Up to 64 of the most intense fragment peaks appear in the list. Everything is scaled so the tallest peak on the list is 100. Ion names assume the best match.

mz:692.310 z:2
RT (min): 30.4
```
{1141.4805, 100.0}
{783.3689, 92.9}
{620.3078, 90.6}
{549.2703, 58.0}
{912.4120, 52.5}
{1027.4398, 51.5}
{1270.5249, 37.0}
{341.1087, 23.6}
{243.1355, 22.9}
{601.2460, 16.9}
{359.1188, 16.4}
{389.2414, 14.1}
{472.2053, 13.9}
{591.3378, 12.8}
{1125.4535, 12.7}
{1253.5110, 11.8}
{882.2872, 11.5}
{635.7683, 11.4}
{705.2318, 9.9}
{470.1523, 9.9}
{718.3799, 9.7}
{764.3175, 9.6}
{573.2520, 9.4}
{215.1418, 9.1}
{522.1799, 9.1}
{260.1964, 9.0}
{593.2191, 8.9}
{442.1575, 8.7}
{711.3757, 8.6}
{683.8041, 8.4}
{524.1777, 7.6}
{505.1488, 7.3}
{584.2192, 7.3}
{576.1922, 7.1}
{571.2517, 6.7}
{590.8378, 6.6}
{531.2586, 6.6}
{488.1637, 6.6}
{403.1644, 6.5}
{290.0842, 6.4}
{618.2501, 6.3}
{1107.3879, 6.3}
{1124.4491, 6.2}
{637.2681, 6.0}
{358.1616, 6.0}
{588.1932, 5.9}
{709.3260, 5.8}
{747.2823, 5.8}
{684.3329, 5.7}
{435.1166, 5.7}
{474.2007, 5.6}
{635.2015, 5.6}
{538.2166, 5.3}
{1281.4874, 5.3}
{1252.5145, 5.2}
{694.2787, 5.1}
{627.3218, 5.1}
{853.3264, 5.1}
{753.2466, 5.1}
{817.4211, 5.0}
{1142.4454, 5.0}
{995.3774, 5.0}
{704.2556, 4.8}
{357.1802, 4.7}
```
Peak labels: 1141.4805 is y9 | 783.3689 is y6 | 620.3078 is y5 | 549.2703 is y4 | 912.4120 is y7 | 1027.4398 is y8 | 1270.5249 is y10 | 341.1087 is int. END-H2O | 243.1355 is b2 | 601.2460 is b5 | 359.1188 is int. END | 389.2414 is y3 | 472.2053 is b4 | 1253.5110 is y10-NH3 | 635.7683 is y10++ | 764.3175 is b6 | 573.2520 is a5 | 215.1418 is a2 | 522.1799 is int. NDEY | 260.1964 is y2 | 683.8041 is parent-NH3++ | 524.1777 is int. EYAC(+57.02) | 584.2192 is b5-NH3 | 571.2517 is y9++ | 531.2586 is y4-H2O | 488.1637 is int. ENDE | 403.1644 is int. C(+57.02)EI | 1107.3879 is b9-NH3 | 1124.4491 is y9-NH3 | 747.2823 is b6-NH3 | 474.2007 is int. AC(+57.02)EI | 1252.5145 is y10-H2O | 995.3774 is b8 | 357.1802 is b3
Peptide matches:
1. IENDEYAC(+57.02)EIK, 0.99
Molecular formula: C58H90N14O23S
Theoretical neutral mass: 1382.6024 Da
Intensity explained: 78%
Cleavages seen: 9 of 10
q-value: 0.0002
Residues the ladder does not order: I10-K11

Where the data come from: Source species: Adineta vaga. Recorded for this sample: material: whole animal soluble protein extract. The sample was digested using trypsin. The instrument was timsTOF Pro.